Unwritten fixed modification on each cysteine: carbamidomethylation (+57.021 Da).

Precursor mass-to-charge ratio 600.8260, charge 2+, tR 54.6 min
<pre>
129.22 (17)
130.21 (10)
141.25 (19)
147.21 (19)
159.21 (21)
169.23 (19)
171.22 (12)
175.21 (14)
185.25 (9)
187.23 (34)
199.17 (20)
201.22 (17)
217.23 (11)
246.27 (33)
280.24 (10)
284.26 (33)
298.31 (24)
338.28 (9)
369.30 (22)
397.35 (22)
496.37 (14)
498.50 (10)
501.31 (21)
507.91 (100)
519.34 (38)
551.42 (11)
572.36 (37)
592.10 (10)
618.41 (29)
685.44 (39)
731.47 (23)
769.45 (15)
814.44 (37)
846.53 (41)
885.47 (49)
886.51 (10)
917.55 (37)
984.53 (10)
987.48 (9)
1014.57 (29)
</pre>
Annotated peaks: 147.21 y1; 246.27 y2; 519.34 y5; 618.41 y6; 731.47 y7; 846.53 y8; 917.55 y9; 1014.57 y10; 507.91 y10^2+; 551.42 y11^2+; 187.23 b2; 284.26 b3; 129.22 y1-H2O; 501.31 y5-H2O; 169.23 b2-H2O; 338.28 b4-NH3; 159.21 a2; 592.10 precursor-H2O^2+
Peptide: VSPADLVGTDVK (firm)
Formula: C52H89N13O19; Calculated mass: 1199.6398 Da; Precursor mass error: -1.9 ppm; Measured neutral mass: 1199.637 Da

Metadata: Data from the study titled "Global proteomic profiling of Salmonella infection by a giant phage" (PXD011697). Organism(s): Salmonella phage SPN3US. Recorded for this sample: material: cells; medium: M9CA medium with glucose. The proteins had been digested by trypsin. Measured on Orbitrap Fusion Lumos. Fragment tolerance: 0.5 m/z.